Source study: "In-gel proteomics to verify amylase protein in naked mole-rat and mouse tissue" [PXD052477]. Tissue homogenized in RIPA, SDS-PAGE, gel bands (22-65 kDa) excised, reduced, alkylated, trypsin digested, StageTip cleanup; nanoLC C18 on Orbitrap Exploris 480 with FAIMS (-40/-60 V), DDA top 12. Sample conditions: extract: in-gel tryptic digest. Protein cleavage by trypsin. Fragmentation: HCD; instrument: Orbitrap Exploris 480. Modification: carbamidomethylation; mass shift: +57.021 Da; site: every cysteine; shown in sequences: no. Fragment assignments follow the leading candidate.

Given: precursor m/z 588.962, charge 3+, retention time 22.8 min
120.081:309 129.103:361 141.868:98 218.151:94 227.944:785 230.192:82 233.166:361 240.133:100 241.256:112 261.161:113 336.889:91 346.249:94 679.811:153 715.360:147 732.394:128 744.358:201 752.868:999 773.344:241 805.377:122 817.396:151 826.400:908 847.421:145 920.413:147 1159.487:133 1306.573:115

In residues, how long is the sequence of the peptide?
Peptide length = 15 residues.

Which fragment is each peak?
y2 +AK 218.15 | y3 +K 346.25 | y6 +QEE 732.39 | y7 +D 847.42 | y13²⁺ 752.87 | y14²⁺ +F 826.40 | b2 +IF 261.16 | b7 805.38 | y1-H2O 129.10 | y6-NH3 715.36 | y13-NH3²⁺ 744.36 | y14-H2O²⁺ 817.40 | a2 233.17 | imm(F) 120.08

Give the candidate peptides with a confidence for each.
IFSGREDLDQEEKAK - 99%

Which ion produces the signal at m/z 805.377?
The peak at m/z 805.377 is b7: the first 7 residues (IFSGRED), charge 1+.

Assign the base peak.
Ion y13²⁺ is the peak at m/z 752.868: the last 13 residues (SGREDLDQEEKAK), charge 2+.